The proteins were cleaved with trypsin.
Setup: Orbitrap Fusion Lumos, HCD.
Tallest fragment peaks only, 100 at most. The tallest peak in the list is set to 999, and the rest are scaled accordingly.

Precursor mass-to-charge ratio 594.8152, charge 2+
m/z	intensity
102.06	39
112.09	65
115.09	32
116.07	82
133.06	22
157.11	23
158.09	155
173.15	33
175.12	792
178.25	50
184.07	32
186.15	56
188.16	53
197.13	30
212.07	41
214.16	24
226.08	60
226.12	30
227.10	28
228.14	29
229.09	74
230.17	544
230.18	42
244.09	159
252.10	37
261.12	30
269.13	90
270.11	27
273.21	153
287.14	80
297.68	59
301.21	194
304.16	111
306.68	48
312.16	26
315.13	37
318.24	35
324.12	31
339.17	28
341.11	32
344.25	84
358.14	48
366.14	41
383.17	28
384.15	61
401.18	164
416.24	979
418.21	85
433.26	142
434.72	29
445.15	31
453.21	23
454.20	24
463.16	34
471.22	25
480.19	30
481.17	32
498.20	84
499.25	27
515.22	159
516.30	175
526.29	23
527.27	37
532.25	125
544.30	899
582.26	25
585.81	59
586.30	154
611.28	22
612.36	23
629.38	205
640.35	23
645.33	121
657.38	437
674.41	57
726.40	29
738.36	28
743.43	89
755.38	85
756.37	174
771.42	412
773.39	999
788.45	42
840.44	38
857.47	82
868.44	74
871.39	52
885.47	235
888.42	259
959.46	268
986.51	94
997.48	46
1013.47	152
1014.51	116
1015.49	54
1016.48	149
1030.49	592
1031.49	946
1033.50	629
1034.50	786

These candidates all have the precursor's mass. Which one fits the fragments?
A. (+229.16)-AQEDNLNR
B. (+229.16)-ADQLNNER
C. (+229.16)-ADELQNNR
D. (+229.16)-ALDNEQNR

B ((+229.16)-ADQLNNER). The b and y ion matches total 4 for A, 14 for B, 6 for C and 4 for D.

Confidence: near certain
Peak identities: 102.06 (Imm-E), 112.09 (Imm-R-NH3), 157.11 (y1-H2O), 158.09 (y1-NH3), 175.12 (y1), 228.14 (int LN), 229.09 (int NN), 230.17 (intact tag), 244.09 (int DQ), 273.21 (a1), 287.14 (y2-NH3), 301.21 (b1), 304.16 (y2), 358.14 (int NNE), 401.18 (y3-NH3), 416.24 (b2), 418.21 (y3), 471.22 (int DQLN), 515.22 (y4-NH3), 516.30 (a3), 526.29 (b3-H2O), 527.27 (b3-NH3), 532.25 (y4), 544.30 (b3), 585.81 (prec-H2O^2), 586.30 (prec-NH3^2), 629.38 (a4), 640.35 (b4-NH3), 645.33 (y5), 657.38 (b4), 743.43 (a5), 755.38 (y6-H2O), 756.37 (y6-NH3), 771.42 (b5), 773.39 (y6), 857.47 (a6), 868.44 (b6-NH3), 871.39 (y7-NH3), 885.47 (b6), 888.42 (y7), 986.51 (a7), 997.48 (b7-NH3), 1014.51 (b7)